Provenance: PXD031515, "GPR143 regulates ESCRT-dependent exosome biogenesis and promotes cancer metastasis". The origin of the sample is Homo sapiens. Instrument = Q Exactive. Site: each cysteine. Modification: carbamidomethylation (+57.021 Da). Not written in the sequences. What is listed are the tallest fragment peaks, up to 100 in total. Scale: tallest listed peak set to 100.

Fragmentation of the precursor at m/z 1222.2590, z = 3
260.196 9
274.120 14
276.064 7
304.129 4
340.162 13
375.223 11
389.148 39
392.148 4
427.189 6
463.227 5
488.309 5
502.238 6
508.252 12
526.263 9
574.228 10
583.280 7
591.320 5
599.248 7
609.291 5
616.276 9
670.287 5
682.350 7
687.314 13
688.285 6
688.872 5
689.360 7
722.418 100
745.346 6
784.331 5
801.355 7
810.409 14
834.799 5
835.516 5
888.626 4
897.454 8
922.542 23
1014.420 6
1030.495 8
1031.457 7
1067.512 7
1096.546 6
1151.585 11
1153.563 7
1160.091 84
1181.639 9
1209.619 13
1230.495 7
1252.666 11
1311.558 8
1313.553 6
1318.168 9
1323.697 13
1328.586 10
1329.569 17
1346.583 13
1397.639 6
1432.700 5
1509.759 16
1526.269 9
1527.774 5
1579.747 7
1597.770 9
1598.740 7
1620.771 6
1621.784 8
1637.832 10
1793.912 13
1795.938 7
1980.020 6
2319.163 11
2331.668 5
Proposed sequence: ICDLNANTESEVPGGQSVGVQGEAACVSIPHLDLK (99%)
Modifications: only the fixed ones
Formula: C153H250N44O56S2
Share of listed intensity explained: 76%
From protein: Protein FAM13B (FAM13B, Q9NYF5)
Residues: 437-471
Assignments:
| m/z | ion |
|---|---|
| 260.196 | y2 |
| 274.120 | b2 |
| 276.064 | internal CD |
| 340.162 | internal PGGQ |
| 375.223 | y3 |
| 389.148 | b3 |
| 427.189 | internal PGGQS |
| 463.227 | internal PHLD |
| 488.309 | y4 |
| 502.238 | b4 |
| 526.263 | internal PGGQSV |
| 591.320 | y10^2 |
| 599.248 | b5-NH3 |
| 616.276 | b5 |
| 670.287 | b6-NH3 |
| 687.314 | b6 |
| 722.418 | y6 |
| 784.331 | b7-NH3 |
| 801.355 | b7 |
| 810.409 | y15-H2O^2 |
| 835.516 | y7 |
| 897.454 | y17^2 |
| 922.542 | y8 |
| 1014.420 | b9-NH3 |
| 1031.457 | b9 |
| 1151.585 | y23-NH3^2 |
| 1160.091 | y23^2 |
| 1181.639 | y10 |
| 1209.619 | y24^2 |
| 1230.495 | b11-NH3 |
| 1252.666 | y11 |
| 1323.697 | y12 |
| 1328.586 | b12-H2O |
| 1329.569 | b12-NH3 |
| 1346.583 | b12 |
| 1432.700 | y28^2 |
| 1509.759 | y14 |
| 1620.771 | y15-NH3 |
| 1621.784 | y15-NH3 isotope |
| 1637.832 | y15 |
| 1793.912 | y17 |
| 1980.020 | y19 |
| 2319.163 | y23 |